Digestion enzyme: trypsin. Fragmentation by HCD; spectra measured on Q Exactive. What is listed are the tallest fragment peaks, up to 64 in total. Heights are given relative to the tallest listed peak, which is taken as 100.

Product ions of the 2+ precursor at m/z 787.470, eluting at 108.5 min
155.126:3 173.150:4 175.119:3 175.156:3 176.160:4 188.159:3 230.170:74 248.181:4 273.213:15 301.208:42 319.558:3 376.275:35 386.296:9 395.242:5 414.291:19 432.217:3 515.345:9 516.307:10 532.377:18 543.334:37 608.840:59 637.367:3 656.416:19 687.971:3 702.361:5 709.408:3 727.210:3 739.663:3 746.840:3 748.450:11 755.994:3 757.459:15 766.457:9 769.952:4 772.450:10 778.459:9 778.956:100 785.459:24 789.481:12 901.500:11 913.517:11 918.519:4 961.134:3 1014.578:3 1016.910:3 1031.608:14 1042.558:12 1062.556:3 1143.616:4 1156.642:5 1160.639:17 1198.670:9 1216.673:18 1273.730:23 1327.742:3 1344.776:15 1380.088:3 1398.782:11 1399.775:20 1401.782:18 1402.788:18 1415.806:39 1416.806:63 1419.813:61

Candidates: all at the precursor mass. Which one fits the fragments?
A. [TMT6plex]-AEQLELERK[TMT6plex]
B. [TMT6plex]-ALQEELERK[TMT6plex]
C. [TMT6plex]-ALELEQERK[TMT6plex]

C, i.e. [TMT6plex]-ALELEQERK[TMT6plex]. Matches (b and y ions) = 8 for A, 10 for B and 18 for C.

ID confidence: very high, 99%
Fragment annotation:
| m/z | ion |
|---|---|
| 376.275 | y1 |
| 532.377 | y2 |
| 789.481 | y4 |
| 395.242 | y4 2+ |
| 918.519 | y5 |
| 1031.608 | y6 |
| 516.307 | y6 2+ |
| 1160.639 | y7 |
| 1273.730 | y8 |
| 637.367 | y8 2+ |
| 301.208 | b1 |
| 414.291 | b2 |
| 543.334 | b3 |
| 656.416 | b4 |
| 785.459 | b5 |
| 913.517 | b6 |
| 1042.558 | b7 |
| 1198.670 | b8 |
| 772.450 | y4-NH3 |
| 901.500 | y5-NH3 |
| 1014.578 | y6-NH3 |
| 1143.616 | y7-NH3 |
| 273.213 | a1 |
| 386.296 | a2 |
| 515.345 | a3 |
| 757.459 | a5 |
| 778.459 | precursor-H2O 2+ |
| 778.956 | precursor-NH3 2+ |
| 230.170 | whole tag |